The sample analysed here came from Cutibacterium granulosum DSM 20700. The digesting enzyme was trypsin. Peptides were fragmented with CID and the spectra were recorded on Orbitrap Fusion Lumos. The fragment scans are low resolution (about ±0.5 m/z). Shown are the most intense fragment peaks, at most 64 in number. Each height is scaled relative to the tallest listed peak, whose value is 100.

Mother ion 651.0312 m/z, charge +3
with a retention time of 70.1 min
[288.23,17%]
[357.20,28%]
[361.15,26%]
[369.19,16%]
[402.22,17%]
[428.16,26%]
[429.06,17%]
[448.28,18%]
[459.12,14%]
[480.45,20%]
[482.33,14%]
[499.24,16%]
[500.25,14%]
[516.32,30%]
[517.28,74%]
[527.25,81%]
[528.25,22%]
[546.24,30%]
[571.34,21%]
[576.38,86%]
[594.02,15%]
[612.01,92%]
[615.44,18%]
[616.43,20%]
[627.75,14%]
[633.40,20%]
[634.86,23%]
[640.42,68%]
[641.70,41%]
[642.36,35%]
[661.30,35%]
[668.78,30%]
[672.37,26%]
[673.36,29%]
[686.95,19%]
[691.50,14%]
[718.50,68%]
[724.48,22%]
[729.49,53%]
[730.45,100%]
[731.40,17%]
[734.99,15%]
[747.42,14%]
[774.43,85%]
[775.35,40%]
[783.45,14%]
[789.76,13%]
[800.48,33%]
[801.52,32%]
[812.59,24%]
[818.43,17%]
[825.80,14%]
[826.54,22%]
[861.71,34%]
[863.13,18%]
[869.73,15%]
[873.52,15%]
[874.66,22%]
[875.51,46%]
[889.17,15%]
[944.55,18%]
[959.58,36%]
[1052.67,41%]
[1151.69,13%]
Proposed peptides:
- VAALNALAAAADVAGGVNNIR 90%
PTMs: none
Molecular formula: C83H143N27O27
Monoisotopic mass: 1950.0647 Da
Error: +3.6 ppm
Explained intensity: 37%
Source protein: Endoribonuclease L-PSP (H641_04986, U1FCN7)
Labelled peaks:
288.23  y2
402.22  y3
516.32  y4
527.25  b12++
576.38  b13++
612.01  b14++
615.44  y5
640.42  b15++
668.78  b16++
672.37  y6
718.50  b17++
724.48  b8
729.49  y7
783.45  y8-NH3
800.48  y8
889.17  b20++
1052.67  b12
1151.69  b13